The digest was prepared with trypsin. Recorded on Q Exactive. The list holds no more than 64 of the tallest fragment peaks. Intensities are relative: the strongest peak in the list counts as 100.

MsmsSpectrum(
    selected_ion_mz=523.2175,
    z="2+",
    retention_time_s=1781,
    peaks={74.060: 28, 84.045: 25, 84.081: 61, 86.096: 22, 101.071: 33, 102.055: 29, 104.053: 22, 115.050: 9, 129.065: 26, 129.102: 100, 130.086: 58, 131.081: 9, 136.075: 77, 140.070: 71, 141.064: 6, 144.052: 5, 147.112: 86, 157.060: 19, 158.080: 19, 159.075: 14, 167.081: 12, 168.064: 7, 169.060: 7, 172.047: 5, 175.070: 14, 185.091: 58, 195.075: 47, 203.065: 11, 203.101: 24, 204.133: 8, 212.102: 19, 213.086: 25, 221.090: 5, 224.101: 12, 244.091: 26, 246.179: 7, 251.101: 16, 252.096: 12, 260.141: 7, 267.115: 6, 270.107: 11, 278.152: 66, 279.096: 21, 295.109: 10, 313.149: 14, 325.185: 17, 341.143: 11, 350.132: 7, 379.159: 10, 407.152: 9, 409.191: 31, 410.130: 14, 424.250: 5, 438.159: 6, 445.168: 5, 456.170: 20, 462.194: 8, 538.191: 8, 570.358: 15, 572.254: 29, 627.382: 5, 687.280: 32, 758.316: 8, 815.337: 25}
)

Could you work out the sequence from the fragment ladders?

A precursor at m/z 523.2175 with charge 2+ means a neutral mass of 1044.420 Da.

We read the y series from the C-terminus, starting from water plus a proton (19.018):
y1 147.112: +128.094 = K
y2 278.152: +131.040 = M
y3 409.191: +131.039 = M
y4 572.254: +163.063 = Y
y5 687.280: +115.026 = D
y6 758.316: +71.036 = A
y7 815.337: +57.021 = G
MH+ exceeds the last y ion by 230.09, corresponding to a gap (could be E + T, or M + V, in either order)

These singly charged ions give only part of the sequence: <230.09>GADYMMK.

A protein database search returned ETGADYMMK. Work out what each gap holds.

ET accounts for the 230.09 gap (calc. 230.090).
Total: 1044.426 Da calculated, 1044.420 Da from the precursor.

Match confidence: 0.99
Explained peaks: y1 at 147.11; y2 at 278.15; y3 at 409.19; y4 at 572.25; y5 at 687.28; y6 at 758.32; y7 at 815.34; y1-H2O at 129.10; y1-NH3 at 130.09; y2-H2O at 260.14; b2-H2O at 213.09; b3-H2O at 270.11; b4-H2O at 341.14; b5-H2O at 456.17; a1 at 102.06; a2 at 203.10; int(GAD) at 244.09; int(ADY) at 350.13; int(GADY) at 407.15; immonium T at 74.06; immonium E-H2O at 84.05; immonium K-NH3 at 84.08; immonium M at 104.05; immonium Y at 136.08